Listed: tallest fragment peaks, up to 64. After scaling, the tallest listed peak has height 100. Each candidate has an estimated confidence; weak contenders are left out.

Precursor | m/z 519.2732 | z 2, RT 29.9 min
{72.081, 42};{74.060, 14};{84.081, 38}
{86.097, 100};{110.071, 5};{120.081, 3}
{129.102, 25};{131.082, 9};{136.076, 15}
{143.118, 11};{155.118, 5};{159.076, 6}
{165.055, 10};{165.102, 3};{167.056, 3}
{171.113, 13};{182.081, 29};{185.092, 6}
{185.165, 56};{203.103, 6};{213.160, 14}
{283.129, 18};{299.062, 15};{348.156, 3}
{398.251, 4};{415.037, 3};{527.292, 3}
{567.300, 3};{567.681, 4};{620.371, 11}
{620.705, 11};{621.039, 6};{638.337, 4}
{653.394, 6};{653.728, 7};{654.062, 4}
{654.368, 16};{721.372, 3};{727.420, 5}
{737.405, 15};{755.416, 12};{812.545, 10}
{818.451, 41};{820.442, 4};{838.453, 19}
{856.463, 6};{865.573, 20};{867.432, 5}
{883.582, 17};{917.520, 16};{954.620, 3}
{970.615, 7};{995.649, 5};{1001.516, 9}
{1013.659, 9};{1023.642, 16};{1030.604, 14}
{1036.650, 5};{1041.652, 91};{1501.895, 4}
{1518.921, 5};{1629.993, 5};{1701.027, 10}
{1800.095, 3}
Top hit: VAARAGQTTY
Reliability: 0.99
Molecular formula: C44H72N14O15 | Precursor error: +1.6 ppm | Explained intensity: 25% | Cleavages seen: 5 of 9 | Measured neutral mass: 1036.532 Da
Fragment assignments:
{72.081, 42} "immonium V";{74.060, 14} "immonium T";{84.081, 38} "unassigned"
{86.097, 100} "unassigned";{110.071, 5} "unassigned";{120.081, 3} "unassigned"
{129.102, 25} "unassigned";{131.082, 9} "unassigned";{136.076, 15} "immonium Y"
{143.118, 11} "a2";{155.118, 5} "unassigned";{159.076, 6} "unassigned"
{165.055, 10} "unassigned";{165.102, 3} "unassigned";{167.056, 3} "unassigned"
{171.113, 13} "b2";{182.081, 29} "y1";{185.092, 6} "unassigned"
{185.165, 56} "unassigned";{203.103, 6} "unassigned";{213.160, 14} "unassigned"
{283.129, 18} "y2";{299.062, 15} "unassigned";{348.156, 3} "unassigned"
{398.251, 4} "b4";{415.037, 3} "unassigned";{527.292, 3} "unassigned"
{567.300, 3} "unassigned";{567.681, 4} "unassigned";{620.371, 11} "unassigned"
{620.705, 11} "unassigned";{621.039, 6} "unassigned";{638.337, 4} "unassigned"
{653.394, 6} "unassigned";{653.728, 7} "unassigned";{654.062, 4} "unassigned"
{654.368, 16} "b7";{721.372, 3} "unassigned";{727.420, 5} "a8"
{737.405, 15} "b8-H2O";{755.416, 12} "b8";{812.545, 10} "unassigned"
{818.451, 41} "unassigned";{820.442, 4} "unassigned";{838.453, 19} "b9-H2O"
{856.463, 6} "b9";{865.573, 20} "unassigned";{867.432, 5} "y8"
{883.582, 17} "unassigned";{917.520, 16} "unassigned";{954.620, 3} "unassigned"
{970.615, 7} "unassigned";{995.649, 5} "unassigned";{1001.516, 9} "unassigned"
{1013.659, 9} "unassigned";{1023.642, 16} "unassigned";{1030.604, 14} "unassigned"
{1036.650, 5} "unassigned";{1041.652, 91} "unassigned";{1501.895, 4} "unassigned"
{1518.921, 5} "unassigned";{1629.993, 5} "unassigned";{1701.027, 10} "unassigned"
{1800.095, 3} "unassigned"

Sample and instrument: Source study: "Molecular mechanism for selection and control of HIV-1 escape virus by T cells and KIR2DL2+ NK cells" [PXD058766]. Organisms in this study: Homo sapiens and Human immunodeficiency virus 1. Conditions of this sample: strain: CD4.221-C*12:02; material: B lymphoblastoid cells; treatment: HIV-1 NL4-3 PolV472A infection; genotype: virus Pol V472A mutant; time: 3 days post infection; extract: HLA class I peptides (W6/32 immunoprecipitation); fraction: odd fraction pool. The peptides under study were measured in the absence of a protease digestion step. The measurements were made on Q Exactive HF.